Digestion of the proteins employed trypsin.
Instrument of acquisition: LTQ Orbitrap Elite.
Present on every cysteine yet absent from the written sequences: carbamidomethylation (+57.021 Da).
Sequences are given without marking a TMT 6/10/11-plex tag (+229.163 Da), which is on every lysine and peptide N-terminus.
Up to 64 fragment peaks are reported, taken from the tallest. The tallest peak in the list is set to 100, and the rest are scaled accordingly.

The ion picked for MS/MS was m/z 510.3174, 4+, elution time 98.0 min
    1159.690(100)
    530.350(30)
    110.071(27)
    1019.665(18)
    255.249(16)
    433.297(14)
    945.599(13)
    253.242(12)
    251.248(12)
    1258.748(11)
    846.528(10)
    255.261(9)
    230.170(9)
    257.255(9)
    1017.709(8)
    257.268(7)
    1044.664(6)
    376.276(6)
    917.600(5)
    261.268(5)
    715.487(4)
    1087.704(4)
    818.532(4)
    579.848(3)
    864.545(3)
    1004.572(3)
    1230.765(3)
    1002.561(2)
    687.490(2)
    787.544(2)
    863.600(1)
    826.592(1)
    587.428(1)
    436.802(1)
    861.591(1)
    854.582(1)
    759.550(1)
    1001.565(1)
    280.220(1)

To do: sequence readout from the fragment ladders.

The precursor m/z of 510.3174 at charge 4+ translates to a neutral mass of 2037.240 Da.

Here is the y series, read from the C-terminus and starting from water plus a proton (19.018):
y1 376.276: +357.258 = K(+229.16)
y2 433.297: +57.021 = G
y3 530.350: +97.053 = P
MH+ minus the last y ion: 1507.90 = a gap that this step does not resolve

b series, N-terminal residue first, counted from a proton (1.007):
b1 587.428: +586.421 = K(+229.16) with the terminal +229.16
b2 715.487: +128.059 = Q
b3 846.528: +131.041 = M
b4 945.599: +99.071 = V
b5 1044.664: +99.065 = V
b6 1159.690: +115.026 = D
b7 1258.748: +99.058 = V

Joining the ladders at b 1258.748 and y 530.350: 250.16 = a mass that would fit H + L/I

These steps get as far as KQMVVDV[250.16 Da]PGK, leaving the gaps open.

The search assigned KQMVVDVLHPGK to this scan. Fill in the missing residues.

Gap 250.16 -> LH (250.143)
Peptide mass: 2037.238 Da (calculated).

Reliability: 99%
Peak annotations: 1159.69 = b6 | 530.35 = y3 | 110.07 = imm(H) | 433.30 = y2 | 945.60 = b4 | 1258.75 = b7 | 846.53 = b3 | 230.17 = tag ion | 1044.66 = b5 | 376.28 = y1 | 917.60 = a4 | 715.49 = b2 | 818.53 = a3 | 1230.77 = a7 | 687.49 = a2 | 587.43 = b1